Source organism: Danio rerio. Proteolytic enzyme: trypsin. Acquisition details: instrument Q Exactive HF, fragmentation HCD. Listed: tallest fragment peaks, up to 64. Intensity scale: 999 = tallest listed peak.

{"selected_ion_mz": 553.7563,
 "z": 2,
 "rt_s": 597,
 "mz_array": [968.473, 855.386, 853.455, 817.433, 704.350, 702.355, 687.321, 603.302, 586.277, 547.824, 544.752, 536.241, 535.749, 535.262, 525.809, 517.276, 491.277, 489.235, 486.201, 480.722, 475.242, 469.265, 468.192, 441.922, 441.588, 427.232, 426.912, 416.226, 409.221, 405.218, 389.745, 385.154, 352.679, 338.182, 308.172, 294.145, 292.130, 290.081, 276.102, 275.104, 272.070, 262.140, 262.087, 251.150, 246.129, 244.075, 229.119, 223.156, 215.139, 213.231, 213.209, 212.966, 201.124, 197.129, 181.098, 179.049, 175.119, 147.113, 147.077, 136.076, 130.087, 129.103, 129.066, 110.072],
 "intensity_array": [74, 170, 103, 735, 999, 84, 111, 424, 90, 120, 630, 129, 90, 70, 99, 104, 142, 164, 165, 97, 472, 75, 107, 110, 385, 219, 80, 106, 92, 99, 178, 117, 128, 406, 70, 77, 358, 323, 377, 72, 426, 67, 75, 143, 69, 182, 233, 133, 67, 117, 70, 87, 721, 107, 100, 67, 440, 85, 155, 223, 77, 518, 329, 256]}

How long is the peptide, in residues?
8 amino acid residues.

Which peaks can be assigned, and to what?
ion	m/z
y1	175.119
y2	338.182
y3	475.242
y4	603.302
y5	704.350
y5++	352.679
y6	817.433
y6++	409.221
y7++	489.235
b2	290.081
y4-NH3	586.277
y5-NH3	687.321
y7-NH3++	480.722
b2-H2O	272.070
b3-H2O	385.154
b4-H2O	486.201
a2	262.087
parent-H2O++	544.752
internal LT-H2O	197.129
internal LT	215.139
imm. H	110.072
imm. Y	136.076

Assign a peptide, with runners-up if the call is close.
1. EC[+57.0215]LTQHYR, 0.99

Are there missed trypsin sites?
None present.

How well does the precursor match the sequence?
A theoretical m/z of 553.7560 puts the error at +0.5 ppm.